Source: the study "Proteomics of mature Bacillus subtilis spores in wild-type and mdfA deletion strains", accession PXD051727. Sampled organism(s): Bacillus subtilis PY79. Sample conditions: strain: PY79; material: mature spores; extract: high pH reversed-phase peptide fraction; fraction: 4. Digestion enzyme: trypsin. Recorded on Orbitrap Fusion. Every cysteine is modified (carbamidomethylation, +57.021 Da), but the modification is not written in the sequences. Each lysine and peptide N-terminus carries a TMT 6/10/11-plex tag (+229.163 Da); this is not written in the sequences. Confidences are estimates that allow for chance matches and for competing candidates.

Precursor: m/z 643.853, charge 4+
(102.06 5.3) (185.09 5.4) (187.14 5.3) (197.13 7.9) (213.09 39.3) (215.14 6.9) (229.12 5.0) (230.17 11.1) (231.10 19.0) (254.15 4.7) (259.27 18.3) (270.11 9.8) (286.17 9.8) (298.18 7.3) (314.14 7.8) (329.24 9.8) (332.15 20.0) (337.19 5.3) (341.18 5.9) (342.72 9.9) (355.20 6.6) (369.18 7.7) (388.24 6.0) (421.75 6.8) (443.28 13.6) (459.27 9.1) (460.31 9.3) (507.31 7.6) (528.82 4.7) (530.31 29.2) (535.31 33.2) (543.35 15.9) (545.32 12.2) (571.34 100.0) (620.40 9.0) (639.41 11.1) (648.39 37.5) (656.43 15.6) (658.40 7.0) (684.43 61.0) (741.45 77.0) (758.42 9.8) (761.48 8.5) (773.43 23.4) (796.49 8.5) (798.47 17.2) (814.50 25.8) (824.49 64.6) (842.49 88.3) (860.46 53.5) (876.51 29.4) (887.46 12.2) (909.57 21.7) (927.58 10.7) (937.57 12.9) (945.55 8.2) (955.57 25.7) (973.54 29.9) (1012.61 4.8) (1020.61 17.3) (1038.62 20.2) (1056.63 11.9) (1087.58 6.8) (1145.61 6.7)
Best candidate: GTFIIDPDGVIQTVEIN[Deamidated]AGGIGR (almost certain)
Chemical formula: C111[13C]4H187N28[15N]O37
Share of listed intensity explained: 18%
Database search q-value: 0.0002
From protein: Alkyl hydroperoxide reductase C (ahpC, P80239)
Position in protein: 121-143
Protein's organism: Bacillus subtilis
Precursor neutral mass: 2571.383 Da
Interpreted peaks: immonium E (102.06), tag ion (230.17), b2 (388.24), y5 (459.27), a3 (507.31), y6 (530.31), b3 (535.31), a4 (620.40), b4 (648.39), y8 (758.42), b5 (761.48), b6 (876.51), y9 (887.46), y11 (1087.58), b9 (1145.61)